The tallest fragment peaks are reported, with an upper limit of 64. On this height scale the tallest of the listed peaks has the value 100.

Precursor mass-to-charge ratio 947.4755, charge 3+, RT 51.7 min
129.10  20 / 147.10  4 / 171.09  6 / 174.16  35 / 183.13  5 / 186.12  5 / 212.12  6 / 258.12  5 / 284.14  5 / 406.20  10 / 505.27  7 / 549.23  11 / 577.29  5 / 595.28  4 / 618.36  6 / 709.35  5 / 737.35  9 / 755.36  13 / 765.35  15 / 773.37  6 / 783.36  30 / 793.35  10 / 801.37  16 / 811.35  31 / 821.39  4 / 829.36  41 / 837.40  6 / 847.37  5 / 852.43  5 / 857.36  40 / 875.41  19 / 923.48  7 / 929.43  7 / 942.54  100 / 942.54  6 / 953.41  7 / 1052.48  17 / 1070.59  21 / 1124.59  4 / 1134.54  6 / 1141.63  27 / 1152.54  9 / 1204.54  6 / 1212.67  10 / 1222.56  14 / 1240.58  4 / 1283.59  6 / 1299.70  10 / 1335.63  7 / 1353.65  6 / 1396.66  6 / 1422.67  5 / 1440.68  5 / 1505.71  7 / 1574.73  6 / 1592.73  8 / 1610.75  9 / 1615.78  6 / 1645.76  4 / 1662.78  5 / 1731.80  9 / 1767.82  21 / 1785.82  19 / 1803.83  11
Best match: GTLEGHN(+0.98)GWVTSLSTSAAQPNLLVSGSR, 85%
Mass error: -1.9 ppm
Share of listed intensity explained: 34%
Bond coverage: 13 of 27
Observed mass: 2839.405 Da
Residues the ladder does not order: G1-H6, N7-W9, T11-L13, P20-L22, S25-R28
What each peak is: y4 = 406.20, y5 = 505.27, b6 = 595.28, y6 = 618.36, y9 = 942.54, b9 = 953.41, b10 = 1052.48, y10 = 1070.59, y11 = 1141.63, y12 = 1212.67, b12-H2O = 1222.56, y13 = 1299.70, b13-H2O = 1335.63, b13 = 1353.65, b14-H2O = 1422.67, b14 = 1440.68, b16-H2O = 1610.75

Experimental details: enzyme=trypsin.